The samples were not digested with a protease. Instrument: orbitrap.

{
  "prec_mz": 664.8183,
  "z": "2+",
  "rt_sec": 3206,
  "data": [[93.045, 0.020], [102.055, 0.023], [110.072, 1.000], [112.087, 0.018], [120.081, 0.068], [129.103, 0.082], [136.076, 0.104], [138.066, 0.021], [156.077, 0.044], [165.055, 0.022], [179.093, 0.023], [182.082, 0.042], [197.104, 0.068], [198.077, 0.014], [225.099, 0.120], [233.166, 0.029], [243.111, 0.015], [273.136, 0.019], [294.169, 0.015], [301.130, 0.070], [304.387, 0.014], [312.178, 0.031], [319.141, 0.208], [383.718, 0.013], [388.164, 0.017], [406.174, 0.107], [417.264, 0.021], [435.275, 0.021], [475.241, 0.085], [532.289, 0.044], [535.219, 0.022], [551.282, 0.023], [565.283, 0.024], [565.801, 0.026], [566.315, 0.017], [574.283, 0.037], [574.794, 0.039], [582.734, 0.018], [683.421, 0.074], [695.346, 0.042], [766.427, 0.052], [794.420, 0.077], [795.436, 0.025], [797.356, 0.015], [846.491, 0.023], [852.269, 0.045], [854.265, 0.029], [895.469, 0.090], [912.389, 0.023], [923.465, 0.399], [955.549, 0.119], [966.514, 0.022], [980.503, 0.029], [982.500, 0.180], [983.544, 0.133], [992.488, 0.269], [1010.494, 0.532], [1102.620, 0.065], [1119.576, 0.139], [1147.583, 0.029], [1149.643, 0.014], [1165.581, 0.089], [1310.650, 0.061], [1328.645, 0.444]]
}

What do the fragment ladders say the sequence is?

The uncharged mass of the precursor at m/z 664.8183 (2+) is 1327.622 Da.

Take water plus a proton (19.018) as the start and read the y series from the C-terminus:
y1 182.082: +163.064 = Y
y2 319.141: +137.059 = H
y3 406.174: +87.033 = S
y4 535.219: +129.045 = E
y6 797.356: +262.137 = perhaps V + Y (order unknown)
y7 912.389: +115.033 = D
MH+ minus the last y ion: 416.24 = a gap that this step does not resolve

For the b series, read from the N-terminus and start from a proton (1.007):
b? 417.264: +416.257 = a gap that this step does not resolve
b? 532.289: +115.025 = D
b? 695.346: +163.057 = Y
b? 794.420: +99.074 = V
b? 923.465: +129.045 = E
b? 1010.494: +87.029 = S
From: last b ion; to: whole peptide (MH+ - H2O); difference: 300.12 = perhaps H + Y, or N + W (order unknown)

From these steps alone: [gap 416.257]DYVESHY.

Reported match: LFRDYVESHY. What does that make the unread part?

LFR accounts for the 416.257 gap (calc. 416.254).
The whole peptide comes to 1327.620 Da, against 1327.622 measured.

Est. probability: 99%
Labelled peaks: imm. E = 102.055; imm. H = 110.072; imm. R-NH3 = 112.087; imm. F = 120.081; imm. Y = 136.076; y1 = 182.082; int. SH-CO = 197.104; int. SH = 225.099; a2 = 233.166; y2-H2O = 301.130; y2 = 319.141; y3-H2O = 388.164; y3 = 406.174; b3 = 417.264; b4 = 532.289; y4 = 535.219; b9-H2O++ = 565.283; b9++ = 574.283; b5 = 695.346; a6 = 766.427; b6 = 794.420; y6 = 797.356; a7 = 895.469; y7 = 912.389; b7 = 923.465; a8 = 982.500; b8-H2O = 992.488; b8 = 1010.494